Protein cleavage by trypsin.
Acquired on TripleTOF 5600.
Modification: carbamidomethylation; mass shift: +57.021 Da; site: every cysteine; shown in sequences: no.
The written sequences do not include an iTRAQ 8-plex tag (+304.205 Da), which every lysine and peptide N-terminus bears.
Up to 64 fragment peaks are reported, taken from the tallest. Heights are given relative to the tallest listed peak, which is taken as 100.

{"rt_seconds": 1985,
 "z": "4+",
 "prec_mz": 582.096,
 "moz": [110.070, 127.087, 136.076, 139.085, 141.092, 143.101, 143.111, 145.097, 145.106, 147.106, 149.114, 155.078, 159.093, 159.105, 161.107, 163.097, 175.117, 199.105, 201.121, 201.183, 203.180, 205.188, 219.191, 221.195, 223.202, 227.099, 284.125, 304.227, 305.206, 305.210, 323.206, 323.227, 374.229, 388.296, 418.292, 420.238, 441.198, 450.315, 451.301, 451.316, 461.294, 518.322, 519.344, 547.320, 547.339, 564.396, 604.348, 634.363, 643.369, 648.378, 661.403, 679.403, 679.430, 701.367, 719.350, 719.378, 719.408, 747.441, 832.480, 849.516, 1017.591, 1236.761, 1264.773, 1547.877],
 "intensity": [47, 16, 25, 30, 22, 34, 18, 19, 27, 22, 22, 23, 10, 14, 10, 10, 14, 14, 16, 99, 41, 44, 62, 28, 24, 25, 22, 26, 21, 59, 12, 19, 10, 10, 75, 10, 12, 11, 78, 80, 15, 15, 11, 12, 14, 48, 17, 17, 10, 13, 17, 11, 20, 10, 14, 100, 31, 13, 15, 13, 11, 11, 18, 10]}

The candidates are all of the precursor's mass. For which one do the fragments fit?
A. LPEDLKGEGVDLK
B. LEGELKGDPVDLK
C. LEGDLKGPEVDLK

The answer is LEGDLKGPEVDLK, option C.

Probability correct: 99%
What each peak is:
284.13 → int. GPE
305.21 → tag ion
418.29 → b1+
441.20 → int. PEVD
451.32 → y1+
519.34 → a2+
547.34 → b2+
564.40 → y2+
661.40 → b7++
679.43 → y3+
701.37 → b4-H2O+
719.38 → b4+
832.48 → b5+
1264.77 → b6+
1547.88 → b9+